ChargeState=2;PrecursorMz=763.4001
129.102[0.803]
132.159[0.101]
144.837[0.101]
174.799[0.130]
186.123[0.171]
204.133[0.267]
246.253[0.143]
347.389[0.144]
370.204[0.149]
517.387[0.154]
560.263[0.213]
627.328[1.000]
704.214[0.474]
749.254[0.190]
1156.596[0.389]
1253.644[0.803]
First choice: SGKPPLQNNEKEGK
Probability: 60%
Alternative assignments: -
Fragment ions: 204.13 -> y(2), 1156.60 -> y(10), 1253.64 -> y(11), 627.33 -> y(11)^2+, 370.20 -> b(4), 129.10 -> y(1)-H2O, 186.12 -> y(2)-H2O

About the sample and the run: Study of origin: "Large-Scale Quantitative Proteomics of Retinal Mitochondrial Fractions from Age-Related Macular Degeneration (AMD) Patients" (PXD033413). This sample is of Homo sapiens origin. Recorded for this sample: material: retinal pigment epithelium, organelle-enriched fraction; clinical group: no AMD (Minnesota Grading System stage 1). Cleaved with trypsin. The instrument in this experiment was Orbitrap Fusion Lumos.